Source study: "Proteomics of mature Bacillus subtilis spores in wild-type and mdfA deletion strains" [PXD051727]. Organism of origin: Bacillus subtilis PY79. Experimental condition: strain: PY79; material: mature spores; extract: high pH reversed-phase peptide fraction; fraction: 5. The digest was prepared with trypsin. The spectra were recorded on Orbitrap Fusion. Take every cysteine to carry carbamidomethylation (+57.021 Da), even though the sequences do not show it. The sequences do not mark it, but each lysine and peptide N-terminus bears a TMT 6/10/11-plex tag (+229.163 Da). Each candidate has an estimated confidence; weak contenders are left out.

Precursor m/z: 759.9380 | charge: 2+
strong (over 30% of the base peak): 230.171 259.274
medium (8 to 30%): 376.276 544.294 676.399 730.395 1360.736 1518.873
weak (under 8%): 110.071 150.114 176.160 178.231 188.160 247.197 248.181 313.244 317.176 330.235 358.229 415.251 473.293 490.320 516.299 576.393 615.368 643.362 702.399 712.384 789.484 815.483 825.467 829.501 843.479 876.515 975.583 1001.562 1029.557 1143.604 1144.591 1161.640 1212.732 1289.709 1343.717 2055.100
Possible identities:
* QGEVSIWNK (prob. 99%)
Modified residues: only the fixed ones
Chemical formula: C63[13C]8H113N15[15N]2O19
Calculated monoisotopic mass: 1517.8608 Da
Share of listed intensity explained: 53%
Backbone bonds with an ion: 8 of 8
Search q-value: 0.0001
Taxon: Bacillus subtilis
Order taken from the database: none
Fragment annotation:
ion	m/z
whole tag	230.17
a1	330.24
b1	358.23
y1	376.28
b2	415.25
y2-NH3	473.29
y2	490.32
a3	516.30
b3	544.29
a4	615.37
b4	643.36
y3	676.40
a5	702.40
b5-H2O	712.38
b5	730.40
y4	789.48
a6	815.48
b6-H2O	825.47
b6	843.48
y5	876.52
y6	975.58
a7	1001.56
b7	1029.56
b8	1143.60
y8	1161.64
parent	1518.87